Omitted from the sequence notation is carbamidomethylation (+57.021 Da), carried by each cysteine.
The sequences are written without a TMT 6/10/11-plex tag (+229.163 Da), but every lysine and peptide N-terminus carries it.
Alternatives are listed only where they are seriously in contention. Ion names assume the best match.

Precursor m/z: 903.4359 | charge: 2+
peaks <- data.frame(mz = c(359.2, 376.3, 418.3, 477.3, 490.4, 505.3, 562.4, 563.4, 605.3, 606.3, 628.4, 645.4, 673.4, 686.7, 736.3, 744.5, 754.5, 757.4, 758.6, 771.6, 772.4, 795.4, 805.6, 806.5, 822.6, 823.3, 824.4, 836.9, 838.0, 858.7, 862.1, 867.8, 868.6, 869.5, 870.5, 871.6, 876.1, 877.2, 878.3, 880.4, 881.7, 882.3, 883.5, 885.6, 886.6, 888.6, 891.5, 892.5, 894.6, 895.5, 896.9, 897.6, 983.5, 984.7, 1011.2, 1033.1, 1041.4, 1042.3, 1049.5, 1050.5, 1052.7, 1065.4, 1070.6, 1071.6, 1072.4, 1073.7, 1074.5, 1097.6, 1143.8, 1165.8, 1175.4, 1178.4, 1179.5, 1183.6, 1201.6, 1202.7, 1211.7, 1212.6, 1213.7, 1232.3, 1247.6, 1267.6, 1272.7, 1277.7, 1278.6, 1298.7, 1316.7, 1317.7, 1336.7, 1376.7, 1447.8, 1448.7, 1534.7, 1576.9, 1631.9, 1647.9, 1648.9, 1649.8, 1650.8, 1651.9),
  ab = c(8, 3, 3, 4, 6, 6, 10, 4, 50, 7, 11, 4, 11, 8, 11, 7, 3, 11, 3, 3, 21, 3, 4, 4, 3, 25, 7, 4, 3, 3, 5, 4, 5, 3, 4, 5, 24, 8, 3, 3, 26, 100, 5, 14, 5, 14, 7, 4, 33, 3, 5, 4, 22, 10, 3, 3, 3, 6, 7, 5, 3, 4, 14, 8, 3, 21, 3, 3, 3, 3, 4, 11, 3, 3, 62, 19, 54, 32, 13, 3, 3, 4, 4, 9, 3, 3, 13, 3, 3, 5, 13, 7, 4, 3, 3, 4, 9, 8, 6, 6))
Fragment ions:
y6: 628.4
y7 +E: 757.4
y9 +PE: 983.5
y10 +S: 1070.6
y11 +M: 1201.6
y12 +D: 1316.7
b2 +EM: 490.4
b3 +D: 605.3
b4 +M: 736.3
b5 +S: 823.3
b7 +PE: 1049.5
b8 +E: 1178.4
b9 +V: 1277.7
b10 +V: 1376.7
b12 +AS: 1534.7
b13 +P: 1631.9
y8-H2O: 868.6
y11-H2O: 1183.6
y12-H2O: 1298.7
a5: 795.4
y3 or b1: 359.2
y13 or b11: 1447.8
prec-H2O(2+): 894.6
b3 M+1: 606.3
y7 M+1: 758.6
b5 M+1: 824.4
y9 M+1: 984.7
b7 M+1: 1050.5
y10 M+1: 1071.6
b8 M+1: 1179.5
y11 M+1: 1202.7
b9 M+1: 1278.6
y12 M+1: 1317.7
Peptide call: EMDMSPEEVVASPR
Probability: 99%
Modified residues: only the fixed ones | Calculated mass: 1804.8538 Da | Precursor mass error: +1.9 ppm | Protein match: E3 ubiquitin-protein ligase TRIM32 (TRIM32, Q13049) | Residues: 324-337 | Species: Homo sapiens

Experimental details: Sample origin: Homo sapiens. Experimental condition: material: GFP-trap pulldown from cultured cells; treatment: GFP-trap pull-down; method: TMT 10plex, high-pH fractionated, SPS-MS3, Proteome Discoverer result file. Digestion: trypsin. Ions fragmented via CID. Fragment m/z values are accurate only to about 0.5.